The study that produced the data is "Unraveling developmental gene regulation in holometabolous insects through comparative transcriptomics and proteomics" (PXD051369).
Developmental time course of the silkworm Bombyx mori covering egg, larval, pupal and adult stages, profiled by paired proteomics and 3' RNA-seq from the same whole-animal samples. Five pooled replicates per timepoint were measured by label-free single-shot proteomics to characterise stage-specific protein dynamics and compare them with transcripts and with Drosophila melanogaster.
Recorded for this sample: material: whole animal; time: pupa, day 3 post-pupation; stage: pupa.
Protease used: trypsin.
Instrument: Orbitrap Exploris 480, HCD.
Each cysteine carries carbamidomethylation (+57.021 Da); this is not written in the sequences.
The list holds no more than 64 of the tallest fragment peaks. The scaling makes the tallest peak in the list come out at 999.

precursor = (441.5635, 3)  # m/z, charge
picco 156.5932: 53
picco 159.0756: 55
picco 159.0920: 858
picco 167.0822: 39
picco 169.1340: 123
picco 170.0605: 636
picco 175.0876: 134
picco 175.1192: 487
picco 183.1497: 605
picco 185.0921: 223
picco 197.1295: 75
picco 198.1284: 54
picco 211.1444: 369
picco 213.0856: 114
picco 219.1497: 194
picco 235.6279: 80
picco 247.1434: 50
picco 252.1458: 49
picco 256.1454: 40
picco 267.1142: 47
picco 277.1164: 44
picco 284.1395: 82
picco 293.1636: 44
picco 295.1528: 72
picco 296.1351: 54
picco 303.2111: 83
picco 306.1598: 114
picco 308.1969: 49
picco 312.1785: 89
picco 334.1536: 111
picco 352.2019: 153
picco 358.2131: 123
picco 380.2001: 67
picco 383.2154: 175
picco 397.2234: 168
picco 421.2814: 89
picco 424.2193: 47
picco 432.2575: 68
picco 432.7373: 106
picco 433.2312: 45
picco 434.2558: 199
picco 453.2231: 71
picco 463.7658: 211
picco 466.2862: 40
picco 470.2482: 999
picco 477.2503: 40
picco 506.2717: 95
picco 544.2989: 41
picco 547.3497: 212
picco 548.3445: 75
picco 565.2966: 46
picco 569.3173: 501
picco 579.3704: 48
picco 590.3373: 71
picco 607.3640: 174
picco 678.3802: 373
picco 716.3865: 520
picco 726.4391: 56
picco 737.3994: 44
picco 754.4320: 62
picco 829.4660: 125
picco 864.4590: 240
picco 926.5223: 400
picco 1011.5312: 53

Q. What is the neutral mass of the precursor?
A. Multiplying (m/z − 1.00728) by 3 gives a neutral mass of 1321.669 Da.

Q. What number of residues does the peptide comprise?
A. The peptide has 10 residues.

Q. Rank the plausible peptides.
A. {"DPVFWMIMKR": "99%"}

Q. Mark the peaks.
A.
159.0920,immonium W
175.1192,y1
185.0921,a2
213.0856,b2
303.2111,y2
424.2193,y6-NH3++
432.7373,y6++
434.2558,y3
506.2717,y7++
678.3802,y5
864.4590,y6
1011.5312,y7
Likely also present: WPLPLFVSAHR [z=3] - b2 284.1395, y2 312.1785, y3 383.2154, b3 397.2234, y4 470.2482, y5 569.3173, b5 607.3640, y6 716.3865, b6 754.4320, y7 829.4660, y8 926.5223